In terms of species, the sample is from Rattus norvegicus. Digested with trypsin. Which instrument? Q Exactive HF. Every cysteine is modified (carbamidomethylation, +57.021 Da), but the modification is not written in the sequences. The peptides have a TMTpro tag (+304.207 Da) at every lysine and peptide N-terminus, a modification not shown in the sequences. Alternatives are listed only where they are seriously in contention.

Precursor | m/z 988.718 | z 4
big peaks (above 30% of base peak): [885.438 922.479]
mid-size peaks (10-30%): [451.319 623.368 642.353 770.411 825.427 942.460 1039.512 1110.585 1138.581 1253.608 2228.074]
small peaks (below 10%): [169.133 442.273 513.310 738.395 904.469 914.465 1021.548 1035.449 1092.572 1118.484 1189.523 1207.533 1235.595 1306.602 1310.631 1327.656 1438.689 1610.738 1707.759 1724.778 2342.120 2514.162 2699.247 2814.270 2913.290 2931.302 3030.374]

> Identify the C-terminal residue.
It is lysine (K).

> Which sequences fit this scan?
HAEQN[Deamidated]GPVDGQGDNPGTQAAEHGADTAVPSDGDK
Confidence: almost certain

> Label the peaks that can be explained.
- 442.273: b1
- 451.319: y1
- 513.310: b2
- 623.368: y3
- 642.353: b3
- 738.395: y4
- 770.411: b4
- 825.427: y5
- 885.438: b5
- 904.469: y6-H2O
- 914.465: a6
- 922.479: y6
- 942.460: b6
- 1021.548: y7
- 1039.512: b7
- 1110.585: a8
- 1138.581: b8
- 1235.595: b9-H2O
- 1253.608: b9
- 1310.631: b10
- 1438.689: b11
- 1610.738: b13
- 1707.759: b14-NH3
- 1724.778: b14
- 2228.074: y20
- 2342.120: y21
- 2514.162: y23
- 2699.247: y25
- 2814.270: y26
- 2931.302: b27
- 3030.374: b28

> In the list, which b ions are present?
b1, b2, b3, b4, b5, b6, b7, b8, b9, b10, b11, b13, b14, b27 and b28.

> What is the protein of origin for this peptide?
Heat shock 70 kDa protein 4 (Hspa4, O88600), residues 799 to 832.

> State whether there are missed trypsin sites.
No.

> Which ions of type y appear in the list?
y1, y3, y4, y5, y6, y7, y20, y21, y23, y25 and y26.